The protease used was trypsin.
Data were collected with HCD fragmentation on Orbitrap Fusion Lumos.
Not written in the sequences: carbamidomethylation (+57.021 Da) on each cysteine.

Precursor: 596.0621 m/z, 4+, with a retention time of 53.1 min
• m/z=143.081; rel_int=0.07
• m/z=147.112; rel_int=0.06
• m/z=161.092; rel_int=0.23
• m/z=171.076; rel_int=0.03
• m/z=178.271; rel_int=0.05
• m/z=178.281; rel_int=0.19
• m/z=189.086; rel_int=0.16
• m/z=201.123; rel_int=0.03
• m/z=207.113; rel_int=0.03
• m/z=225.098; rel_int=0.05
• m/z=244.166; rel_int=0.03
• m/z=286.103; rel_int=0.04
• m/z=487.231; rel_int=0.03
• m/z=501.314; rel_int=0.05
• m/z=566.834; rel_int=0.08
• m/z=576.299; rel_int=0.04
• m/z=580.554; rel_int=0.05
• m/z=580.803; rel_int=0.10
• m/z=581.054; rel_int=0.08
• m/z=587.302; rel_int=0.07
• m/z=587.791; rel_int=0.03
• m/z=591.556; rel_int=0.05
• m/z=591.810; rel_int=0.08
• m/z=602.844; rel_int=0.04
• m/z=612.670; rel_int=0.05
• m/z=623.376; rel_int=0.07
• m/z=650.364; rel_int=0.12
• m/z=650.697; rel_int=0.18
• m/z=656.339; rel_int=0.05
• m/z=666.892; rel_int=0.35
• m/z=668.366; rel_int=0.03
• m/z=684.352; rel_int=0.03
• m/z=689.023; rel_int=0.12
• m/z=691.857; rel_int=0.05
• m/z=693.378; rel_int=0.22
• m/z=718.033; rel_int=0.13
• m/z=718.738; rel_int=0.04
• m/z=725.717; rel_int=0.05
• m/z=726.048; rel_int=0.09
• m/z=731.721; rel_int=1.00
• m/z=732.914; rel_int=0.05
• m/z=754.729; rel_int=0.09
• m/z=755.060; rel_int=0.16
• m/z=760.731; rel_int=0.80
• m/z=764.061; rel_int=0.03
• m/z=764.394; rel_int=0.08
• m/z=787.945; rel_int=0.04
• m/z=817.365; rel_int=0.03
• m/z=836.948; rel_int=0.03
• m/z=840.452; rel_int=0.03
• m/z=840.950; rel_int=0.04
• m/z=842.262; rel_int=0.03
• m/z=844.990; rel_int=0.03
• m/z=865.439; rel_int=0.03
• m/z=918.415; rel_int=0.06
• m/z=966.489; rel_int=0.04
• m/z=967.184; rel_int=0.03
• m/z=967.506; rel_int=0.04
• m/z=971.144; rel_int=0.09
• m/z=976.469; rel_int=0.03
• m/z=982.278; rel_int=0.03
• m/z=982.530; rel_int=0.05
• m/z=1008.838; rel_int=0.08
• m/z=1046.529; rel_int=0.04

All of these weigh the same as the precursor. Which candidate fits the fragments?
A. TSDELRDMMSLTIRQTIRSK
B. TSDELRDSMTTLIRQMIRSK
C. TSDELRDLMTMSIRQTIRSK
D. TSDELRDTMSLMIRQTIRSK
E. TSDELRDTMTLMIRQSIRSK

D
Matching b and y ions: 10 for A, 10 for B, 10 for C, 14 for D and 11 for E.

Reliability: confident, 99%
Labelled peaks:
* 147.112 = y1
* 161.092 = a2
* 171.076 = b2-18
* 189.086 = b2
* 201.123 = internal-SL
* 286.103 = b3-18
* 501.314 = y8^2
* 566.834 = y9^2
* 591.556 = p-18^4
* 591.810 = p-17^4
* 612.670 = y15^3
* 623.376 = y10^2
* 650.364 = y16^3
* 650.697 = y16^3 13C
* 666.892 = y11^2
* 693.378 = y17^3
* 731.721 = y18^3
* 760.731 = y19^3
* 817.365 = b7
* 840.452 = y14^2
* 840.950 = y14^2 13C
* 918.415 = b8